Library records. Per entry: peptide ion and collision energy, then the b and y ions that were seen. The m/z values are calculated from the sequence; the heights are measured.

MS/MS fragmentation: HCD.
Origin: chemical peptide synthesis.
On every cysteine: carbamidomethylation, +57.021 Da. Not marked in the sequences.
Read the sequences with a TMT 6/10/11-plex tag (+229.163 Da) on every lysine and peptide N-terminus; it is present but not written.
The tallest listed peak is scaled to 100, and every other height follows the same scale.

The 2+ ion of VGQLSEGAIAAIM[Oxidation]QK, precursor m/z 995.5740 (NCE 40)
329.239	53	b1
376.276	60	y1
386.260	41	b2
504.334	38	y2
514.319	100	b3
627.403	43	b4
651.370	5	y3
714.435	30	b5
764.454	2	y4
835.491	1	y5
843.477	30	b6
900.499	40	b7
906.528	2	y6
971.536	67	b8
1084.620	32	b9
1155.657	31	b10
1226.694	22	b11
1339.778	6	b12

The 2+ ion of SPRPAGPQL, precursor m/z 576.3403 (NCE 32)
132.102	3	y1
260.160	4	y2
317.202	77	b1
334.208	2	b4++
357.213	40	y3
369.727	15	b5++
398.237	20	b6++
414.235	15	y4
446.764	26	b7++
485.272	1	y5
510.793	100	b8++
570.356	16	b3
582.325	27	y6
738.446	3	b5
795.467	4	b6
835.478	42	y8
1020.579	1	b8

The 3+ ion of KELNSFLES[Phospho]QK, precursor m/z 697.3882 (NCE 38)
294.218	5	b1++
358.739	33	b2++
376.276	59	y1
415.281	16	b3++
472.302	32	b4++
504.334	27	y2
515.818	76	b5++
587.428	5	b1
589.353	100	b6++
645.895	53	b7++
710.416	26	b8++
716.471	10	b2
1177.698	6	b6

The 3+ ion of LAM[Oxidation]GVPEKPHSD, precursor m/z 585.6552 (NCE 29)
221.077	4	y2
343.254	6	b1
358.136	13	y3
406.727	14	y5++
414.291	10	b2
455.188	56	y4
471.248	1	y6++
519.775	100	y7++
561.327	17	b3
569.309	2	y8++
597.819	1	y9++
618.348	49	b4
650.889	74	b8++
699.415	2	b9++
717.417	27	b5
767.944	2	b10++
812.446	5	y5
941.489	2	y6
943.512	3	b7
1038.542	34	y7

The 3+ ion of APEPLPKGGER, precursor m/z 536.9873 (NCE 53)
175.119	50	y1
181.095	3	y3++
301.207	100	b1
304.162	3	y2
361.183	4	y3
398.260	10	b2
418.204	10	y4
436.761	8	y6++
493.303	2	y7++
527.303	66	b3
541.830	8	y8++
624.355	4	b4
737.440	2	b5
775.462	1	y5
872.515	9	y6
985.599	1	y7
1082.652	6	y8

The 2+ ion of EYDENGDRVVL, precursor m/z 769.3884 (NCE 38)
132.102	7	y1
231.170	18	y2
359.213	60	b1
486.340	68	y4
522.276	23	b2
604.773	56	b8++
637.303	100	b3
654.307	18	b9++
658.388	7	y6
703.841	33	b10++
766.346	33	b4
772.431	19	y7
880.389	19	b5
901.474	61	y8
937.410	9	b6
1052.437	37	b7
1179.564	23	y10

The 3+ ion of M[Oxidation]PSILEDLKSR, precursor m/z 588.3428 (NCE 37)
175.119	14	y1
262.151	3	y2
310.208	2	y3++
366.750	100	y4++
377.206	15	b1
424.264	33	y5++
488.785	3	y6++
545.327	5	y7++
601.869	8	y8++
619.409	2	y3
645.385	4	y9++
674.374	9	b4
693.911	88	y10++
732.493	6	y4
751.439	2	b9++
787.459	6	b5
794.955	3	b10++
847.520	5	y5
976.562	7	y6
1031.528	6	b7
1089.646	8	y7
1202.731	2	y8
1289.763	2	y9
1386.815	7	y10

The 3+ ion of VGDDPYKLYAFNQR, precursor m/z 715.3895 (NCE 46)
175.119	41	y1
303.178	10	y2
329.239	23	b1
386.260	16	b2
417.220	9	y3
501.287	59	b3
564.289	9	y4
616.314	100	b4
634.869	2	y8++
635.326	11	y5
673.890	8	b8++
713.367	6	b5
716.401	2	y9++
755.421	4	b9++
764.927	6	y10++
798.389	13	y6
876.430	7	b6
911.473	11	y7
1268.731	2	y8

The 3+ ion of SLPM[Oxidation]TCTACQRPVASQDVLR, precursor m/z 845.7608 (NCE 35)
175.119	76	y1
288.203	11	y2
317.202	88	b1
387.271	100	y3
430.286	88	b2
492.777	4	y9++
502.298	7	y4
527.339	3	b3
570.828	2	y10++
630.357	4	y5
634.857	5	y11++
674.374	5	b4
714.872	2	y12++
717.389	11	y6
750.391	12	y13++
775.422	5	b5
776.368	4	b11++
788.426	18	y7
800.915	8	y14++
874.428	3	b13++
880.930	36	y15++
887.495	7	y8
931.454	13	y16++
935.453	14	b6
984.547	85	y9
1036.500	4	b7
1053.498	7	y18++
1075.005	11	b17++
1107.538	5	b8

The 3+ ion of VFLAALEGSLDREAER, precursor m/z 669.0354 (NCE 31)
175.119	49	y1
329.239	21	b1
330.675	86	y5++
375.199	17	y3
476.307	7	b2
504.241	6	y4
516.757	81	y9++
581.278	2	y10++
589.391	12	b3
637.820	4	y11++
660.428	27	b4
673.339	6	y12++
708.857	14	y13++
731.465	46	b5
751.432	8	b12++
765.400	12	y14++
815.954	30	b13++
838.934	63	y15++
844.549	19	b6
851.472	11	b14++
888.453	19	y7
915.994	100	b15++
973.592	26	b7
1117.646	2	b9
1345.756	17	b11

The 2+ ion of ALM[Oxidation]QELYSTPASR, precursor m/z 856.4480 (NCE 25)
175.119	58	y1
301.207	100	b1
414.291	74	b2
430.241	68	y4
531.289	21	y5
561.327	42	b3
618.321	38	y6
689.385	14	b4
781.384	57	y7
818.428	63	b5
894.468	67	y8
931.512	35	b6
1023.511	35	y9
1094.575	32	b7
1151.569	37	y10
1181.607	16	b8
1282.655	48	b9
1298.604	37	y11
1411.689	36	y12